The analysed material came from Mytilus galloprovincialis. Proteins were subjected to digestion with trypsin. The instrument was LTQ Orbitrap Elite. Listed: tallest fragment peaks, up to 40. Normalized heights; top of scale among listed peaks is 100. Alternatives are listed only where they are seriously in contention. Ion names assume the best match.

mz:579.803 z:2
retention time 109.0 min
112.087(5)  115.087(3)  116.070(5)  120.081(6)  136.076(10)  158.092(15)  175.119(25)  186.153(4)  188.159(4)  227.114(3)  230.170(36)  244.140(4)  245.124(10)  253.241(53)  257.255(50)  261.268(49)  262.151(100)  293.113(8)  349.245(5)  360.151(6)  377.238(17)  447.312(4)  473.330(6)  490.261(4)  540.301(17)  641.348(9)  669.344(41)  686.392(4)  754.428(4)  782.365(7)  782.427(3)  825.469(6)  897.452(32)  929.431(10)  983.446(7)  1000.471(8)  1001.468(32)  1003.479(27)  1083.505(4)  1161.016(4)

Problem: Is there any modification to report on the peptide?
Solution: Yes, this peptide carries a TMT 6/10/11-plex tag on the N-terminus.

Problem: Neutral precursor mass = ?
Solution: 1157.591 Da, from (m/z − 1.00728) × 2.

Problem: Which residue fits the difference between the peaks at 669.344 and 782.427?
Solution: The match is leucine or isoleucine (L/I): gap 113.083, residue mass 113.084.

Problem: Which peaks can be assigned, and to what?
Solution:
175.119 → y1
262.151 → y2
490.261 → y4
782.365 → y6
377.238 → b1
540.301 → b2
669.344 → b3
782.427 → b4
897.452 → b5
158.092 → y1-NH3
244.140 → y2-H2O
245.124 → y2-NH3
360.151 → y3-NH3
349.245 → a1
641.348 → a3
754.428 → a4
293.113 → internal YE
112.087 → imm(R-NH3)
120.081 → imm(F)
136.076 → imm(Y)
230.170 → cleaved tag

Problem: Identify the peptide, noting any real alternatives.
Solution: (tmt)-FYELDSR [firm, 99%]

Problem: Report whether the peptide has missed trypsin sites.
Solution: None.

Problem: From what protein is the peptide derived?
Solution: Formimidoyltransferase-cyclodeaminase (MGAL_10B006279, A0A8B6BG81), residues 423 to 429.